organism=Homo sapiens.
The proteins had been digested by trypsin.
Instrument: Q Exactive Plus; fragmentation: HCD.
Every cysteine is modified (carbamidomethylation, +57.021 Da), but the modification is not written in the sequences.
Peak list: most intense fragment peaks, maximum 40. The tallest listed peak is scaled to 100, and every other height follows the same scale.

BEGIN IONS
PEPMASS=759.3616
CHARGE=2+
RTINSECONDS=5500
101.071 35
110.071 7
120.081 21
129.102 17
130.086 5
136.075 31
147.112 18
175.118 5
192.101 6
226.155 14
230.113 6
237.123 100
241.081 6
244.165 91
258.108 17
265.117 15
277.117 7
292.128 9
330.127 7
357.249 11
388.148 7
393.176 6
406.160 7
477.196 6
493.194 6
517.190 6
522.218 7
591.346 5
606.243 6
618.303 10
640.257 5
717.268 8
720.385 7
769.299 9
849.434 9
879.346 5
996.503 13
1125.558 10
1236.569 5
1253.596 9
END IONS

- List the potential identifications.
  TYQEFEEAYIPK
Estimated probability: 0.99

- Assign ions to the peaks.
  Q immonium 101.071
F immonium 120.081
y1-H2O 129.102
y1-NH3 130.086
Y immonium 136.075
y1 147.112
y2-H2O 226.155
internal QE-CO 230.113
a2 237.123
y2 244.165
internal QE 258.108
b2 265.117
internal EF 277.117
internal YQ 292.128
internal EEA 330.127
y3 357.249
internal EFE-H2O 388.148
b3 393.176
internal EFE 406.160
internal FEEA 477.196
internal EEAY 493.194
b4 522.218
y5 591.346
y10-H2O++ 618.303
y6 720.385
y7 849.434
y8 996.503
y10-NH3 1236.569
y10 1253.596